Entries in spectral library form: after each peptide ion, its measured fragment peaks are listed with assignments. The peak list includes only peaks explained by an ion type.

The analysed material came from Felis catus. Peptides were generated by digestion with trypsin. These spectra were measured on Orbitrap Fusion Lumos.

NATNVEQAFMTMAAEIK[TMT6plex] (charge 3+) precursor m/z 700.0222
376.2762 100 = y1
489.3602 68 = y2
689.4399 61 = y4
618.4032 54 = y3
760.4758 48 = y5
120.0807 32 = imm. F
230.1701 29 = cleaved tag
104.0528 25 = imm. M
975.4532 18 = b9
186.0873 16 = b2
828.3854 15 = b8
891.5162 14 = y6
158.0921 14 = a2
500.2470 12 = b5
215.0849 9 = internal MT-H2O
992.5635 7 = y7
205.1008 7 = internal MT-CO
269.1238 6 = b3-H2O
600.3931 6 = y3-H2O
233.0955 6 = internal MT
958.4229 6 = b9-NH3
810.3762 6 = b8-H2O
811.3562 6 = b8-NH3
216.0978 6 = internal TN
1123.6147 5 = y8
201.0865 5 = internal AE
1106.4840 5 = b10
143.0816 4 = internal AA
102.0549 4 = imm. E
Reliability: firm

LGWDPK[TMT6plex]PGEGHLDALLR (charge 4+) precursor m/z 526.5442
544.6525 100 = y13+++
589.3204 75 = y11++
159.0915 44 = imm. W
700.4357 44 = y6
587.3510 41 = y5
230.1700 36 = cleaved tag
472.3242 32 = y4
1177.6328 30 = y11
455.3187 30 = internal PK[TMT6plex]
570.3446 24 = internal DPK[TMT6plex]
540.7939 23 = y10++
816.4758 22 = y13++
582.9952 18 = y14+++
664.0285 17 = y16+++
894.5140 16 = y8
1080.5759 15 = y10
472.2184 12 = b4
216.1124 12 = internal GW-CO
837.4943 11 = y7
419.2489 11 = y7++
401.2885 10 = y3
175.1184 10 = y1
110.0712 10 = imm. H
478.2044 9 = internal PGEGH
447.7615 9 = y8++
359.1353 9 = internal GWD
244.1077 9 = internal GW
302.1132 9 = internal WD
427.3237 7 = internal PK[TMT6plex]-CO
171.1126 7 = b2
195.0875 6 = internal GH
143.1178 6 = a2
Reliability: firm

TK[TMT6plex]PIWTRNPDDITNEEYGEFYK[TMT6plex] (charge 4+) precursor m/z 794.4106
777.4164 100 = b11++
376.2758 88 = y1
1070.5483 76 = b16++
539.3391 68 = y2
686.4084 66 = y3
1006.0275 60 = b15++
136.0755 60 = imm. Y
872.4720 40 = y5
230.1695 38 = cleaved tag
120.0806 32 = imm. F
1035.5325 29 = y6
833.9564 28 = b12++
884.4838 26 = b13++
459.3123 25 = b2
719.9048 23 = b10++
941.5042 22 = b14++
875.4745 18 = b13-H2O++
556.8403 16 = b7++
102.0548 13 = imm. E
244.0922 13 = internal NE
159.0916 11 = imm. W
Reliability: firm

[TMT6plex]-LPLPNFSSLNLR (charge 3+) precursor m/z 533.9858
553.3908 100 = b3
689.3938 50 = y6
343.2541 49 = b1
602.3617 37 = y5
120.0805 33 = imm. F
764.4861 32 = b5
836.4610 23 = y7
950.5046 22 = y8
525.3958 18 = a3
212.1026 16 = internal PN
440.3070 15 = b2
515.3304 11 = y4
230.1700 11 = cleaved tag
1030.5303 9 = y9-NH3
175.1187 8 = y1
402.2455 7 = y3
385.2192 7 = y3-NH3
1047.5541 6 = y9
736.4907 5 = a5
933.4832 5 = y8-NH3
315.2586 5 = a1
288.2023 4 = y2
228.1345 4 = internal LN
271.1765 4 = y2-NH3
173.1283 3 = internal SL-CO
818.4463 3 = y7-H2O
402.2004 2 = internal SSLN
584.3508 2 = y5-H2O
201.1225 2 = internal SL
359.1720 2 = internal PNF
184.1079 2 = internal PN-CO
Reliability: firm

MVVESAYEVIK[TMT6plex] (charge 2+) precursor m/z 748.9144
376.2760 100 = y1
489.3602 72 = y2
588.4286 56 = y3
231.1160 56 = b2
880.5331 54 = y5
717.4714 51 = y4
203.1210 48 = a2
230.1702 45 = cleaved tag
1038.6030 34 = y7
951.5684 21 = y6
1167.6456 19 = y8
229.1181 16 = internal VE
136.0755 12 = imm. Y
330.1835 11 = b3
1149.6359 11 = y8-H2O
364.1493 10 = internal AYE
1266.7189 9 = y9
316.1501 9 = internal VES
451.1799 8 = internal ESAY
159.0763 8 = internal SA
201.1230 7 = internal VE-CO
Reliability: firm